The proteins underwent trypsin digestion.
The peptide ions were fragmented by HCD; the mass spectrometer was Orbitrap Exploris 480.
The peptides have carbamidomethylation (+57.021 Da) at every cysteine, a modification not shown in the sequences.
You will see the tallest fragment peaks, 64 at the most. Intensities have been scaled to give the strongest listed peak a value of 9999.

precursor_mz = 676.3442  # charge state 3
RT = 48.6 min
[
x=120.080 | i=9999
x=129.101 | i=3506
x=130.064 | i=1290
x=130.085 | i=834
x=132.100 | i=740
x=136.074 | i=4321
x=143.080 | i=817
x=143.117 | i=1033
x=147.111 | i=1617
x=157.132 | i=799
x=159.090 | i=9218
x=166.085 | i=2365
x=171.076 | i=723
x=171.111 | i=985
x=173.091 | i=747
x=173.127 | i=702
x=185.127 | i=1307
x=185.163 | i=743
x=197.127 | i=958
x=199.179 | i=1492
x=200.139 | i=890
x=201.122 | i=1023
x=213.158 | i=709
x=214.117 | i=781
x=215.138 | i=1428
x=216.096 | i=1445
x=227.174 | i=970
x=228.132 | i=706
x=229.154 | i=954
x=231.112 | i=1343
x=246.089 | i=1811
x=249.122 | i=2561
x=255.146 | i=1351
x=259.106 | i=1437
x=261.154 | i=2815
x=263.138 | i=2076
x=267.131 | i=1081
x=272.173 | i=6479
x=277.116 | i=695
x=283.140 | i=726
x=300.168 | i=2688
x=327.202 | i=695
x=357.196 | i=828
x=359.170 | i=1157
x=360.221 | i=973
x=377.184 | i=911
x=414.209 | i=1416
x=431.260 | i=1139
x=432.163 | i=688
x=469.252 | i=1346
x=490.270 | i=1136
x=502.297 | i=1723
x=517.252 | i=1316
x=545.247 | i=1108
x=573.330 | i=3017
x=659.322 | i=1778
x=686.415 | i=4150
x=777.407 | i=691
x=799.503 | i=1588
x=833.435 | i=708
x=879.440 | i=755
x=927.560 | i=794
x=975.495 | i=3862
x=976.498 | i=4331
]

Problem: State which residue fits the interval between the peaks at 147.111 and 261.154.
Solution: The gap equals 114.043 and corresponds to asparagine (N), which has a residue mass of 114.043.

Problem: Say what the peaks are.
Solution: immonium F = 120.080, y1-H2O = 129.101, y1-NH3 = 130.085, y1 = 147.111, int(AAA) = 214.117, a2 = 249.122, b2-H2O = 259.106, y2 = 261.154, b2 = 277.116, int(LAAA) = 327.202, y3 = 360.221, y4 = 431.260, y5 = 502.297, y6 = 573.330, y7 = 686.415, y8 = 799.503, y9 = 927.560

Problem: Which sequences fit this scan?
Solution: EFGGSDTFATSQILAAAVNK
How sure: firm

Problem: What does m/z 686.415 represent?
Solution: At m/z 686.415: y7, corresponding to the last 7 residues (LAAAVNK), charge 1+.